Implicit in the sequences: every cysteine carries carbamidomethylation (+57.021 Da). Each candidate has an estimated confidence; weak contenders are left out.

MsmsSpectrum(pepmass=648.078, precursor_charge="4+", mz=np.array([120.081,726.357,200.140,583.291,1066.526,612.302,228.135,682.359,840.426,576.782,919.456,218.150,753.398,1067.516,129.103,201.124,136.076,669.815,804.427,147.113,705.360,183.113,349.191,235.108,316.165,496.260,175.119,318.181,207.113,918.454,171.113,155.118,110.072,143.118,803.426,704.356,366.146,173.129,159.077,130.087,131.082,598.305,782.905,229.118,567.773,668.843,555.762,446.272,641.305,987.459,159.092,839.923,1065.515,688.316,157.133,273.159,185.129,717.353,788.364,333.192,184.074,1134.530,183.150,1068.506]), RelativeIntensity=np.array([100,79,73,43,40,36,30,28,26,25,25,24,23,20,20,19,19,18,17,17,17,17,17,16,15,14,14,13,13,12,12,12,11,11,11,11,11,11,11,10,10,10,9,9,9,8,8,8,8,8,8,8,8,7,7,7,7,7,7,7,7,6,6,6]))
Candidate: IGFFAQHHVDALDLNASAVSFMAK (confident, 99%)
PTMs: none
Formula: C118H177N31O33S
Calculated mass: 2588.2846 Da
Explained intensity: 67%
Cleavages seen: 16 of 23
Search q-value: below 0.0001
Organism: Neurospora crassa
Residues whose order the peaks leave open: I1-G2, F4-D10
What each peak is: H immonium at 110.07 | F immonium at 120.08 | y1-H2O at 129.10 | y1-NH3 at 130.09 | AS-CO internal at 131.08 | a2 at 143.12 | y1 at 147.11 | AL-CO internal at 157.13 | AS internal at 159.08 | b2 at 171.11 | AL internal at 185.13 | y2-H2O at 200.14 | y2-NH3 at 201.12 | SF-CO internal at 207.11 | y2 at 218.15 | LN internal at 228.14 | LD internal at 229.12 | SF internal at 235.11 | b3 at 318.18 | y3 at 349.19 | SFM internal at 366.15 | y4 at 496.26 | b10-H2O²⁺ at 567.77 | b10²⁺ at 576.78 | y5 at 583.29 | b11²⁺ at 612.30 | b12²⁺ at 668.84 | y6 at 682.36 | b13-H2O²⁺ at 717.35 | b13²⁺ at 726.36 | y7 at 753.40 | b14²⁺ at 782.91 | b15²⁺ at 839.92 | y8 at 840.43

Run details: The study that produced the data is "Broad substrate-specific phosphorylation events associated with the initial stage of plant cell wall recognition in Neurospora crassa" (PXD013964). The sample material stems from Neurospora crassa. Conditions of this sample: strain: FGSC 2489; genotype: wild type; medium: Vogel's salts, pre-grown on 2% sucrose; treatment: D-galacturonic acid + L-rhamnose; dose: 1 mM each; time: 2 minute. Cleavage enzyme: trypsin. These spectra were measured on Q Exactive.